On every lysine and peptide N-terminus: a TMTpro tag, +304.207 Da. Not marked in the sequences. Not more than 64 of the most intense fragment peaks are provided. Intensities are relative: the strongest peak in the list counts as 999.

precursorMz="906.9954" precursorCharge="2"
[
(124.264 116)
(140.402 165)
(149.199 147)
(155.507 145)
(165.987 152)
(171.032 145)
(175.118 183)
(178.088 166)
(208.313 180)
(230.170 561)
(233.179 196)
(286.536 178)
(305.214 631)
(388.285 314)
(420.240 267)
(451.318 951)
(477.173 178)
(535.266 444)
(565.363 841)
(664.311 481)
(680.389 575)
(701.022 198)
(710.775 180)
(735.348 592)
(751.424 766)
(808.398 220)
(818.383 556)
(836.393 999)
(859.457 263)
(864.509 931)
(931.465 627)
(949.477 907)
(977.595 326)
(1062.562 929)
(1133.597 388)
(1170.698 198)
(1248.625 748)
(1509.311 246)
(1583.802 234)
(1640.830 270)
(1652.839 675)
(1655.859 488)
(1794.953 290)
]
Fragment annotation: b5 = 836.393 | y1 = 451.318 | y5 = 864.509 | b7 = 1062.562 | b6 = 949.477 | y2 = 565.363 | y4 = 751.424 | b9 = 1248.625 | intact tag = 305.214 | b6-H2O = 931.465 | b4 = 735.348 | y3 = 680.389 | b5-H2O = 818.383 | b3 = 664.311 | b2 = 535.266 | b8 = 1133.597 | y6 = 977.595 | b1 = 420.240 | a5 = 808.398
Proposed sequence: DDEATILADNK - 99%
Modified residues: only the fixed ones | Precursor error: +0.0 ppm | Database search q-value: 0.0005 | Precursor neutral mass: 1811.976 Da | Cleavage: one end was not made by the enzyme | Order not shown by the fragments: none

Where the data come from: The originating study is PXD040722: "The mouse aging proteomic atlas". Source species: Mus musculus. The protein sample was treated with trypsin for digestion. The mass spectrometer was Orbitrap Fusion Lumos.